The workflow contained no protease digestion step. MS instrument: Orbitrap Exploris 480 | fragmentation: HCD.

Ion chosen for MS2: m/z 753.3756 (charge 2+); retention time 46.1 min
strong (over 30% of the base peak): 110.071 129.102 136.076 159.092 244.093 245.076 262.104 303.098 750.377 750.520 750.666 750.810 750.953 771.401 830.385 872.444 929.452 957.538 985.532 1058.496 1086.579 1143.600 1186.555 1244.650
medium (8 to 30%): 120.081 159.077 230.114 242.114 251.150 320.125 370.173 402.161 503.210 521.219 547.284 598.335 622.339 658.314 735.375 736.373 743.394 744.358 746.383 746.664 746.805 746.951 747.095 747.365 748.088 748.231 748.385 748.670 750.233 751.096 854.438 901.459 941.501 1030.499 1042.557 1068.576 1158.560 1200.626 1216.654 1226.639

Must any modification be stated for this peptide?
No reportable modification.

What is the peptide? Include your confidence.
GSEDRIITITGTQD, high

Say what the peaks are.
y2 262.104 | y5 521.219 | b6 658.314 | b7 771.401 | b8 872.444 | b9 985.532 | b10 1086.579 | b11 1143.600 | b12 1244.650 | y2-H2O 244.093 | y2-NH3 245.076 | y4-H2O 402.161 | y5-H2O 503.210 | b8-H2O 854.438 | b10-H2O 1068.576 | b12-H2O 1226.639 | a9 957.538 | a12 1216.654

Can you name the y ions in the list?
y2 and y5.

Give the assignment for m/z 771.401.
m/z 771.401 is b7: the first 7 residues (GSEDRII), charge 1+.